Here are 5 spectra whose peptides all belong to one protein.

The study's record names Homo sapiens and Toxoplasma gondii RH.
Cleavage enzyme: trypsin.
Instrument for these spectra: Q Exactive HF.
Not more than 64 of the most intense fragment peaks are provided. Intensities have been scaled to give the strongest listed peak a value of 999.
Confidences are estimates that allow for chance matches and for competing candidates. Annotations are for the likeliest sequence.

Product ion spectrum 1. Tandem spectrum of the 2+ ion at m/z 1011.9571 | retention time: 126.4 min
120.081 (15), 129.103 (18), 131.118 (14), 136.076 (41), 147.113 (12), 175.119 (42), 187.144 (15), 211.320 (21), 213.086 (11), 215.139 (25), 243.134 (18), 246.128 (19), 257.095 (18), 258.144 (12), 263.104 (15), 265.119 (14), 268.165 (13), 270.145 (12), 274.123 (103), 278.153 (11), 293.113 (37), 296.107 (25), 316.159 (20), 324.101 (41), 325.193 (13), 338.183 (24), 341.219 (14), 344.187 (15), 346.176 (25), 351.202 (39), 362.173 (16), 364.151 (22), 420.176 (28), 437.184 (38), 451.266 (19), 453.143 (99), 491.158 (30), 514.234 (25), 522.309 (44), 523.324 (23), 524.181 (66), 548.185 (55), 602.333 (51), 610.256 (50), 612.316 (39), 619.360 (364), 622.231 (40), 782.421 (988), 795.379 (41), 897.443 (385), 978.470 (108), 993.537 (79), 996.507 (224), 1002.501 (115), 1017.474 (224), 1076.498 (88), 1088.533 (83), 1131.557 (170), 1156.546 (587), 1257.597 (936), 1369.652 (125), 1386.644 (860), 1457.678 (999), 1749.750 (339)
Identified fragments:
mz,ion
175.119,y1 +R
338.183,y2 +Y
451.266,y3 +L
522.309,y4 +A
619.360,y5 +P
782.421,y6 +Y
897.443,y7 +D
996.507,y8 +V
1156.546,y9 +C[Carbamidomethyl]
1257.597,y10 +T
1386.644,y11 +E
1457.678,y12 +A
1749.750,y14 +YE
274.123,b2 +IC[Carbamidomethyl]
437.184,b3 +Y
602.333,y5-NH3
246.128,a2
265.119,internal YE-CO
293.113,internal YE
296.107,internal C[Carbamidomethyl]Y-CO
324.101,internal C[Carbamidomethyl]Y
364.151,internal YEA
453.143,internal C[Carbamidomethyl]YE
524.181,internal C[Carbamidomethyl]YEA
136.076,imm Y
Suggested sequence: IC[Carbamidomethyl]YEAETC[Carbamidomethyl]VDYPALYR, probability 99%

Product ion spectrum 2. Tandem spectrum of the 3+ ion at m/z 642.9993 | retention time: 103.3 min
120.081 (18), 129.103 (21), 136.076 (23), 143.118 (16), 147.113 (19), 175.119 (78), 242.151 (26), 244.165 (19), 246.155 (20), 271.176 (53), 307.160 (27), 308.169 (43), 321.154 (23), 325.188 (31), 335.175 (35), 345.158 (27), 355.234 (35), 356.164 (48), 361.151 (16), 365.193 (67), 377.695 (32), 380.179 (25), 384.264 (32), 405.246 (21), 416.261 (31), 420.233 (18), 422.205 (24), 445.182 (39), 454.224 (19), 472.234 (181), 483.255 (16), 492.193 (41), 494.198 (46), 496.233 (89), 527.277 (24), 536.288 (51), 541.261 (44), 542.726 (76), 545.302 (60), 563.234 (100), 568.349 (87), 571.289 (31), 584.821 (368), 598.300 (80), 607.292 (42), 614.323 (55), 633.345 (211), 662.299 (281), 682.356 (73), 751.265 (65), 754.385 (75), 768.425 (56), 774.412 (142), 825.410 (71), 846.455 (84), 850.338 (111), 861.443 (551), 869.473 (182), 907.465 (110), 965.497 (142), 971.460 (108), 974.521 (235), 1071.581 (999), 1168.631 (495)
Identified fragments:
mz,ion
175.119,y1 +R
246.155,y2 +A
416.261,y4 +AV
545.302,y5 +E
774.412,y7 +TQ
861.443,y8 +S
974.521,y9 +I
1071.581,y10 +P
536.288,y10 2+
1168.631,y11 +P
584.821,y11 2+
633.345,y12 2+ +P
492.193,b4
563.234,b5 +A
662.299,b6 +V
846.455,y16-NH3 2+
598.300,b6-CH4SO
242.151,internal AVA
345.158,internal C[Carbamidomethyl]LA
405.246,internal PPPI
Suggested sequence: AM[Oxidation]C[Carbamidomethyl]LAVPPPISTQEAVAR, probability 99%

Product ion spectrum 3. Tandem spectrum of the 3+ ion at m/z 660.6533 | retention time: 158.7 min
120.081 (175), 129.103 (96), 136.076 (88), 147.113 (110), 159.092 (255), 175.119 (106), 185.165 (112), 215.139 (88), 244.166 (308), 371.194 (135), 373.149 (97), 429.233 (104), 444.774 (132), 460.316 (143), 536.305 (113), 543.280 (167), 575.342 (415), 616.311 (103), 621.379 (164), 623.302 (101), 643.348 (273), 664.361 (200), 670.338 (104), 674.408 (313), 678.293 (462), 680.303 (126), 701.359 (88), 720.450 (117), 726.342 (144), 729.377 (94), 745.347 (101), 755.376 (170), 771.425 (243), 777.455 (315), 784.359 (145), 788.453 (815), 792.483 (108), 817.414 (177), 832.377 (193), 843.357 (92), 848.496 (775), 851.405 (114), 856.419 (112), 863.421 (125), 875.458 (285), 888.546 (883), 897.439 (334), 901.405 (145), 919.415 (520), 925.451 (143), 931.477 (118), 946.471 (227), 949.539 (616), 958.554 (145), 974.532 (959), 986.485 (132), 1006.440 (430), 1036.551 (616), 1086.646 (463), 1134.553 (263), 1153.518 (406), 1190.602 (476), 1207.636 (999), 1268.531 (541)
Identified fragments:
mz,ion
147.113,y1 +K
460.316,y4 +TLV
575.342,y5 +D
674.408,y6 +V
788.453,y7 +N
974.532,y8 +W
1134.553,y9 +C[Carbamidomethyl]
678.293,b6
129.103,y1-H2O
771.425,y7-NH3
745.347,y13-NH3 2+
185.165,a2
429.233,internal VDTL
159.092,imm W
Suggested sequence: IVC[Carbamidomethyl]TM[Oxidation]GPAC[Carbamidomethyl]WNVDTLVK, probability 99%

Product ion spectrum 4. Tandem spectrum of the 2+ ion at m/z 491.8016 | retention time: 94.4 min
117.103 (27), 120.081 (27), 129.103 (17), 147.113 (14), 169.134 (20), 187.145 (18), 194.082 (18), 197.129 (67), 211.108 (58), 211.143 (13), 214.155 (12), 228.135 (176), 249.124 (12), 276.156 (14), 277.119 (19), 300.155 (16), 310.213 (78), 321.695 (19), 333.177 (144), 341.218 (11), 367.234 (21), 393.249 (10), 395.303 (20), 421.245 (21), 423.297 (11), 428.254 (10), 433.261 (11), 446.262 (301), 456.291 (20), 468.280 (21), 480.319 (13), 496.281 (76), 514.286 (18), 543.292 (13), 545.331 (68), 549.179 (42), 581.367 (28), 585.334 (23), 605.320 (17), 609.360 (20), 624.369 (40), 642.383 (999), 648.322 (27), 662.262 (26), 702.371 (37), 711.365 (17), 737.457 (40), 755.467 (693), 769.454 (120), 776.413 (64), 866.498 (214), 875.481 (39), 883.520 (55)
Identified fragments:
mz,ion
147.113,y1 +K
276.156,y2 +E
333.177,y3 +G
446.262,y4 +I
545.331,y5 +V
642.383,y6 +P
321.695,y6 2+
755.467,y7 +L
883.520,y8 +Q
228.135,b2 +VQ
341.218,b3 +L
129.103,y1-H2O
428.254,y4-H2O
624.369,y6-H2O
737.457,y7-H2O
866.498,y8-NH3
433.261,y8-H2O 2+
211.108,b2-NH3
421.245,b4-NH3
169.134,internal PV-CO
197.129,internal PV
211.143,internal LP
300.155,internal IGE
310.213,internal LPV
367.234,internal PVIG
423.297,internal LPVI
496.281,internal PVIGE
Suggested sequence: VQLPVIGEK, probability 99%

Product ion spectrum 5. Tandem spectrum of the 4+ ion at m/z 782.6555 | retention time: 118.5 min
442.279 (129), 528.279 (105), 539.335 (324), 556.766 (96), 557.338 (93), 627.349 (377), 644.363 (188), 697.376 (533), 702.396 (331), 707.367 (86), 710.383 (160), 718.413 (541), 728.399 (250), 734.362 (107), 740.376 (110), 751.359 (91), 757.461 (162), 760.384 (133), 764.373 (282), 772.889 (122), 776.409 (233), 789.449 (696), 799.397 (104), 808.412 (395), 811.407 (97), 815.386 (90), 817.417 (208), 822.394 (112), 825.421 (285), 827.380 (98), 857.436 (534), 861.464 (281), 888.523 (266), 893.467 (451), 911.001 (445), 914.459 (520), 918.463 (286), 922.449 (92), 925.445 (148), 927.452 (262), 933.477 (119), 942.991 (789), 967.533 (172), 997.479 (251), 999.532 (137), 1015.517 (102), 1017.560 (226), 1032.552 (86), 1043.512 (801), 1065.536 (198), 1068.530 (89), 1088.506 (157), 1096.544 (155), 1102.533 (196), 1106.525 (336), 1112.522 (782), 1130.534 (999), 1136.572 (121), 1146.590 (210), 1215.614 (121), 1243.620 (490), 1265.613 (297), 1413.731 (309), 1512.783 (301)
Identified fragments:
mz,ion
718.413,y7
789.449,y8 +A
888.523,y9 +V
1017.560,y10 +E
1146.590,y11 +E
808.412,y15 2+
893.467,y17 2+ +AV
942.991,y18 2+ +V
999.532,y19 2+ +I
528.279,b4
627.349,b5 +V
728.399,b6 +T
857.436,b7 +E
914.459,b8 +G
1043.512,b9 +E
1130.534,b10 +S
1243.620,b11 +I
1413.731,b13 +VA
707.367,b13 2+
1512.783,b14 +V
825.421,b15 2+ +H
927.452,b17 2+ +GM[Oxidation]
557.338,y5-NH3
644.363,y6-NH3
776.409,y15-CH4SO 2+
799.397,y15-H2O 2+
861.464,y17-CH4SO 2+
911.001,y18-CH4SO 2+
710.383,b6-H2O
1112.522,b10-H2O
556.766,b10-H2O 2+
918.463,b17-H2O 2+
Suggested sequence: ERELVTEGESIVAVHGM[Oxidation]KEEVAGSSNLLK, probability 98%

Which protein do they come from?
Pyruvate kinase (BN1205_077720, A0A0F7UWM4, Toxoplasma gondii).

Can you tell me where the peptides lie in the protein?
IVCTMGPACWNVDTLVK (60-76), VQLPVIGEK (220-228), ICYEAETCVDYPALYR (386-401), AMCLAVPPPISTQEAVAR (402-419), ERELVTEGESIVAVHGMKEEVAGSSNLLK (498-526).

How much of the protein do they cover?
89 of 531 residues; coverage 17%.